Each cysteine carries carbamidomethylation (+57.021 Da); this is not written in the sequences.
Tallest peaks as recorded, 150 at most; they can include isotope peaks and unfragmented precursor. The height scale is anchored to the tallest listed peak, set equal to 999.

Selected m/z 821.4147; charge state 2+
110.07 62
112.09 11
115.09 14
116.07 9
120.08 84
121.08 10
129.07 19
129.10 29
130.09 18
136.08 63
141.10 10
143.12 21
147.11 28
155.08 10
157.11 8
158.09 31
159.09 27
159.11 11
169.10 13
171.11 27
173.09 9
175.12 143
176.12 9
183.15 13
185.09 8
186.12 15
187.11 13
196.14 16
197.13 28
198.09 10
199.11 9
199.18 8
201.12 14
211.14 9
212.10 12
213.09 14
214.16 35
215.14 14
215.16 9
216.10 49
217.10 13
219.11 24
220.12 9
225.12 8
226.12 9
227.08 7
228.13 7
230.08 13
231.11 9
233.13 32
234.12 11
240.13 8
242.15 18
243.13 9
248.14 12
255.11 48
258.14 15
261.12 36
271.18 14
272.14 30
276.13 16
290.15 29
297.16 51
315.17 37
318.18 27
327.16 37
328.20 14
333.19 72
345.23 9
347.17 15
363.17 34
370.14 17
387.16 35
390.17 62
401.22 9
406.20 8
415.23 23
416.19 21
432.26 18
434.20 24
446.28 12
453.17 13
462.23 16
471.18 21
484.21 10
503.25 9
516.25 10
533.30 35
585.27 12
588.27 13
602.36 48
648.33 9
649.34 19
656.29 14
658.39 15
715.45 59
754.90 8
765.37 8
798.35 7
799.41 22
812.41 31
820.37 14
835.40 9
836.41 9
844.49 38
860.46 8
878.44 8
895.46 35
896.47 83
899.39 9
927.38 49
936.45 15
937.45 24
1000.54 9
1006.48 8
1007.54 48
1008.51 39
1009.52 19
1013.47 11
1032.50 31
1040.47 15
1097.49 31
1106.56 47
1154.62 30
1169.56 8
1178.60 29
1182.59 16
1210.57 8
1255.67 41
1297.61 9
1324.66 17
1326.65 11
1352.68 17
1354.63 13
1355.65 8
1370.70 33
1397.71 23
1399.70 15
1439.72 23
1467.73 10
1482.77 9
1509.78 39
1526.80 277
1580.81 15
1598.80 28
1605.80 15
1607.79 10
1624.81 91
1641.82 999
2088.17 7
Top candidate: DRDTFYEIGISGLR
Estimated confidence: very strong, 99%
Not ruled out: nothing close
Chemical formula: C72H112N20O24 | Error: -0.6 ppm | Share of listed intensity explained: 55% | Cleavages seen: 13 of 13 | Residues the ladder does not order: none
Fragment ions:
y1 +R	175.12
y3 +GL	345.23
y4 +S	432.26
y6 +GI	602.36
y7 +I	715.45
y8 +E	844.49
y9 +Y	1007.54
y10 +F	1154.62
y11 +T	1255.67
y12 +D	1370.70
y13 +R	1526.80
b2 +DR	272.14
b3 +D	387.16
b6 +TFY	798.35
b7 +E	927.38
b8 +I	1040.47
b9 +G	1097.49
b10 +I	1210.57
b11 +S	1297.61
b12 +G	1354.63
b13 +L	1467.73
y1-H2O	157.11
y1-NH3	158.09
y2-NH3	271.18
y3-NH3	328.20
y4-NH3	415.23
y12-H2O	1352.68
y13-NH3	1509.78
y13-H2O++	754.90
b2-NH3	255.11
b3-NH3	370.14
b4-NH3	471.18
a7	899.39
a10	1182.59
a13	1439.72
parent-H2O++	812.41
parent	1641.82
int(GIS-H2O)	240.13
int(GIS)	258.14
int(GISG)	315.17
imm(R-NH3)	112.09
imm(F)	120.08
imm(Y)	136.08
imm(F) M+1	121.08
y1 M+1	176.12

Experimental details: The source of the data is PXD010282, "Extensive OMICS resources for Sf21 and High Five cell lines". The study covers Spodoptera frugiperda and Trichoplusia ni. Sample conditions: strain: Sf21; material: cells; extract: tryptic peptides, high pH reversed-phase prefractionated; method: MaxQuant Andromeda peak list, HCD FTMS. Cleaved with trypsin. These are deconvoluted peaks, so an ion of higher charge, the precursor included, can appear at its 1+ m/z.